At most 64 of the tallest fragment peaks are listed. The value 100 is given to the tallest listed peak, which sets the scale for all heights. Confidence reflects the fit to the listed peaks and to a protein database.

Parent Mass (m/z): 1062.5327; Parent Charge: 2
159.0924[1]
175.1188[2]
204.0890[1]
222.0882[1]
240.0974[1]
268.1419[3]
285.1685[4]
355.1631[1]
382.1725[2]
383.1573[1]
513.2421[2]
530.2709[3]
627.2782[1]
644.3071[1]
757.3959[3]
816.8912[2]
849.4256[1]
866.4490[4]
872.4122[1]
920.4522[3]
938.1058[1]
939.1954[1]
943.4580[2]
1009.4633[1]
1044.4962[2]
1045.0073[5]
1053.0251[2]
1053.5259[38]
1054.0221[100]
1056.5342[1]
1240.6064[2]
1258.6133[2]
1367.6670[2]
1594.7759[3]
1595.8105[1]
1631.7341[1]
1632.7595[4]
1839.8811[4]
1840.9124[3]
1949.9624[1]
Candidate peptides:
1) QRPGQGLEW[+15.9949]IGEINPSNGR: 40%
2) other: 60%
Observed mass: 2123.051 Da
Marked peaks:
precursor-NH3++	1054.02
precursor-H2O++	1053.53
y17	1839.88
b2	285.17
b8	866.45
b2-NH3	268.14
y7	757.40
y17++	920.45
b14	1594.78
y5	530.27
y11-H2O	1240.61
b12	1367.67
y9	943.46
y11	1258.61
y1	175.12
y5-NH3	513.24
y6-NH3	627.28
b18	1949.96
y10	1056.53
y6	644.31
imm W	159.09
b8-NH3	849.43

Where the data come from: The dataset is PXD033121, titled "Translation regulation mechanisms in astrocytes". Species of origin: Mus musculus. The peptides come from proteins digested with trypsin. Instrument and fragmentation method: Q Exactive HF, HCD.